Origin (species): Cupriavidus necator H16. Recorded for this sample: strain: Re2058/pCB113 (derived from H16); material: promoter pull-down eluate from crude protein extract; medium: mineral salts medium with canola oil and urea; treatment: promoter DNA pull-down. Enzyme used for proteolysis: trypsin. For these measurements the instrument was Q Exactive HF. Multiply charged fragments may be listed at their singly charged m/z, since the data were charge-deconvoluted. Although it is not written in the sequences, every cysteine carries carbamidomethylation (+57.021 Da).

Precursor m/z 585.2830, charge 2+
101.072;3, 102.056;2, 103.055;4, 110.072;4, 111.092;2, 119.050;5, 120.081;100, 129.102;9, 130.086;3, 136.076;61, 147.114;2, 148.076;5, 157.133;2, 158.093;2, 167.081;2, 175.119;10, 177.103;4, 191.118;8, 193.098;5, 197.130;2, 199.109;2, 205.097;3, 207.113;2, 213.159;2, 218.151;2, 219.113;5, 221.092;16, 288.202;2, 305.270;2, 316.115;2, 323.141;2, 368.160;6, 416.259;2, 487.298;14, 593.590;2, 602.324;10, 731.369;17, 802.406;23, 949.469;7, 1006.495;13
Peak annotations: 101.072 is Q immonium, 102.056 is E immonium, 120.081 is F immonium, 136.076 is Y immonium, 158.093 is y1-NH3, 175.119 is y1, 177.103 is GF-CO internal, 191.118 is FA-CO internal, 193.098 is a2, 205.097 is GF internal, 219.113 is FA internal, 221.092 is b2, 288.202 is y2, 316.115 is AED internal, 368.160 is b3, 416.259 is y3, 487.298 is y4, 602.324 is y5, 731.369 is y6, 802.406 is y7, 949.469 is y8, 1006.495 is y9
Putative IDs:
- YGFAEDAQIR 0.99
Theoretical neutral mass: 1168.5513 Da
Matched intensity: 85%
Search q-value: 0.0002
Species: Cupriavidus necator
Stretches of unproven order: none